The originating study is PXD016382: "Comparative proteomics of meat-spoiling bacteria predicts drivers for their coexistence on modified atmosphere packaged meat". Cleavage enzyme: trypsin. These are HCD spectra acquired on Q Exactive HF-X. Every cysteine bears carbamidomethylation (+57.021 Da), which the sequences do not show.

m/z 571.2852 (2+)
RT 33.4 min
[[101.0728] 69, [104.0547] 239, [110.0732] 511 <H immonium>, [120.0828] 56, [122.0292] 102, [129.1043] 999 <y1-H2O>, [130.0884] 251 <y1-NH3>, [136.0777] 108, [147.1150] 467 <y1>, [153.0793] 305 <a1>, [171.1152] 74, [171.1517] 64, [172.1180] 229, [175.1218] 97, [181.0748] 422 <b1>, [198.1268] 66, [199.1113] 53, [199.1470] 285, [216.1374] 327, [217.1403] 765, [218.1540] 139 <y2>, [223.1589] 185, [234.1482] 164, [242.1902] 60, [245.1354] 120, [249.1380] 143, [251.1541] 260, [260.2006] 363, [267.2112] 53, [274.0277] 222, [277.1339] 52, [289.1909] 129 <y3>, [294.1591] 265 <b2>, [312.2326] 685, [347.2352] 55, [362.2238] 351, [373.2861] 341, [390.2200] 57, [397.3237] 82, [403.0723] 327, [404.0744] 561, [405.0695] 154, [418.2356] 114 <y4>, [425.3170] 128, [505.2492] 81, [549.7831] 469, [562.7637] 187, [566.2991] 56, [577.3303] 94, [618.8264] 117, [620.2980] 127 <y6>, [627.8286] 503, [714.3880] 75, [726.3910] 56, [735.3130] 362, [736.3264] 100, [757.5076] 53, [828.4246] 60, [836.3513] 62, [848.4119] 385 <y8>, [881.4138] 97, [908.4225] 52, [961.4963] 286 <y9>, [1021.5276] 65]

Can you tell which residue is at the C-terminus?
K, that is, lysine.

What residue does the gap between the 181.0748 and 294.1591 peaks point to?
That is a gap of 113.0843, so it matches leucine or isoleucine (L/I) (residue mass 113.0841).

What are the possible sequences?
[Carbamyl]-HLIDSDEAAK
Probability correct: 0.90